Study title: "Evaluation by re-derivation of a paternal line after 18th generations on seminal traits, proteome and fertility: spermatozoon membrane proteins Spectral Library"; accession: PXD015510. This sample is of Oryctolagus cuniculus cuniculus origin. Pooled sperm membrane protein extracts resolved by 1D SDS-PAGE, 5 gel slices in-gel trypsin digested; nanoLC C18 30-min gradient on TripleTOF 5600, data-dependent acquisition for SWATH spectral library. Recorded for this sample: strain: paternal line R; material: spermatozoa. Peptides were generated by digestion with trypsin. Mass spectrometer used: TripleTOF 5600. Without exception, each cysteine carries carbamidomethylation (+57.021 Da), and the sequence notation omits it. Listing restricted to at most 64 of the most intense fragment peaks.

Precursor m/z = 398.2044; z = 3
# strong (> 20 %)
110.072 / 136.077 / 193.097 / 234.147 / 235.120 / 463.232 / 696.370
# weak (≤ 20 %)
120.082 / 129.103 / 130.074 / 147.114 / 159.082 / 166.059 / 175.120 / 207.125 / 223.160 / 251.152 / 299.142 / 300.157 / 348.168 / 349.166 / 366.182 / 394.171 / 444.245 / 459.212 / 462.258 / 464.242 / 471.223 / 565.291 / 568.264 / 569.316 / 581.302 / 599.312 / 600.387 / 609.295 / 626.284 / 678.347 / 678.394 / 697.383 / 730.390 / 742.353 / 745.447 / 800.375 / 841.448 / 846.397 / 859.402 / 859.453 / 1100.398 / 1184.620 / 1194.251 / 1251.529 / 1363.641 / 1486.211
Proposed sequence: LGYYPHIDSK
Conf.: 99%
Modifications: none
Calculated monoisotopic mass: 1191.5924 Da
Mass error: -0.9 ppm
Backbone bonds with an ion: 6 of 9
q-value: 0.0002
Protein match: Hyaluronidase (SPAM1, G1T1B3)
Species: Oryctolagus cuniculus
Fragment ions: {"y1+": 147.11, "y2+": 234.15, "y3+": 349.17, "y4+": 462.26, "y5+": 599.31, "y5++": 300.16, "y6+": 696.37, "b6++": 366.18, "y1-H2O+": 129.10, "y4-H2O+": 444.25, "y5-H2O+": 581.30, "y6-H2O+": 678.35, "b8-H2O++": 471.22, "int(PH-CO)": 207.13, "int(PH)": 235.12, "int(HI)": 251.15, "int(PHID)": 463.23, "H immonium": 110.07, "Y immonium": 136.08}